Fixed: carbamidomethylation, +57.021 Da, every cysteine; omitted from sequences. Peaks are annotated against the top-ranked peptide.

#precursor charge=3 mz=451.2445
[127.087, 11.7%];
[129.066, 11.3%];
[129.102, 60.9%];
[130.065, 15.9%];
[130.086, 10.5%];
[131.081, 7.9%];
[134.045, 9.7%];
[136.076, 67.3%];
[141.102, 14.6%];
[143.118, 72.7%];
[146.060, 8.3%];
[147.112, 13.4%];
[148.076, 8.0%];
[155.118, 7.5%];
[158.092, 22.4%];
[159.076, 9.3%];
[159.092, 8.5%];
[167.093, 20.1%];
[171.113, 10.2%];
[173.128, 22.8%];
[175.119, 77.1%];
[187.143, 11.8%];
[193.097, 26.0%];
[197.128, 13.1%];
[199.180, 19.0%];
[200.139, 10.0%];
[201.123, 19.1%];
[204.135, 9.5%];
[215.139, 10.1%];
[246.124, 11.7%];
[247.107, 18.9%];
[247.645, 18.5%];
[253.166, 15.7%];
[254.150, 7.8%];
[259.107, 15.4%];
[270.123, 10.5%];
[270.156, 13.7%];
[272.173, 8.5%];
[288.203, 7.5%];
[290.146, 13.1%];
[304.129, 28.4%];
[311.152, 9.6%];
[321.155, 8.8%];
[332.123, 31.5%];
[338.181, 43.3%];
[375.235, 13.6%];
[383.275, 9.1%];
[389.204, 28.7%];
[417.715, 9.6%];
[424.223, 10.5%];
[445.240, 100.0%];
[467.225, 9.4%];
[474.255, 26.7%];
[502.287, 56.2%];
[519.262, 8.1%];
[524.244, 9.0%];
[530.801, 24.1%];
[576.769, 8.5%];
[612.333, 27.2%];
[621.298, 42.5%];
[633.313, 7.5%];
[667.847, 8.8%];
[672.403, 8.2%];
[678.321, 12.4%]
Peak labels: no assignments
Peptide: no confident match

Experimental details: In terms of species, the sample is from Homo sapiens. Sample details: material: lens fiber cells; extract: urea-insoluble fraction; lens region: outer nucleus. Proteins were cut into peptides with trypsin. Measured on Q Exactive (HCD).